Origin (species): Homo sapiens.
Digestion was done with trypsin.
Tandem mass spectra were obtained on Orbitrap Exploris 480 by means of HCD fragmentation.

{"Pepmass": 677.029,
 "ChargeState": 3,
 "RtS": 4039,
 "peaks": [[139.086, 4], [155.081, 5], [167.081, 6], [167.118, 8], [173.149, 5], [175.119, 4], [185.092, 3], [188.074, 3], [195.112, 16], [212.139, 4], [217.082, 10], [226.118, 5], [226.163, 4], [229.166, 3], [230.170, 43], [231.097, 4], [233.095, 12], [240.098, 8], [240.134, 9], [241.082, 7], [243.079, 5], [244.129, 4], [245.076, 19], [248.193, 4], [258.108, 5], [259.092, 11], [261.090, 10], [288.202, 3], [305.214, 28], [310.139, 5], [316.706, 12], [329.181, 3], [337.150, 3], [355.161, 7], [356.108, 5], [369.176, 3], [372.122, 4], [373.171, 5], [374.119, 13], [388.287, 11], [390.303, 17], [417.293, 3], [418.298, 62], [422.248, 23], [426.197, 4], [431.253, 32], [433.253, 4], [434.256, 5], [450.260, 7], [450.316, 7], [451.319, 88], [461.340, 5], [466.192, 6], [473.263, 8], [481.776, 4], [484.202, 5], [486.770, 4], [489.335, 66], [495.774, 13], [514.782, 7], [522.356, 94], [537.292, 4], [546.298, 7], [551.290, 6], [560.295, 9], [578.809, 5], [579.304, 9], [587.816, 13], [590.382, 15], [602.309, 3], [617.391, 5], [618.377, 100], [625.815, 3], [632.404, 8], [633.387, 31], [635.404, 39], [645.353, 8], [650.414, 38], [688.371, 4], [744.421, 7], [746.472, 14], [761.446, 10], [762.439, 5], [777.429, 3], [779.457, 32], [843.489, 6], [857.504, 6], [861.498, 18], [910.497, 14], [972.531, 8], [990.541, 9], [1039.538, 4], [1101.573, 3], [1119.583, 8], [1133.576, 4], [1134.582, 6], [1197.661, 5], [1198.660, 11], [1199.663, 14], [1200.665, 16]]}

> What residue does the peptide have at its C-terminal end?
K, that is, lysine.

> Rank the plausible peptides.
#1 LAEK(tmtpro)DEEMEQAK(tmtpro) (confidence 99%)

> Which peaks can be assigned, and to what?
451.319 y1
226.163 y1 2+
522.356 y2
650.414 y3
779.457 y4
910.497 y5
1039.538 y6
746.472 b4
861.498 b5
431.253 b5 2+
990.541 b6
495.774 b6 2+
1119.583 b7
560.295 b7 2+
625.815 b8 2+
632.404 y3-H2O
633.387 y3-NH3
761.446 y4-H2O
167.118 b2-H2O
843.489 b5-H2O
422.248 b5-H2O 2+
972.531 b6-H2O
486.770 b6-H2O 2+
1101.573 b7-H2O
551.290 b7-H2O 2+
356.108 int DEE-H2O
374.119 int DEE
305.214 intact tag

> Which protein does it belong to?
Myosin-6 (MYH6, P13533), residues 1578 to 1589; it is shared, with other genes numbering 1.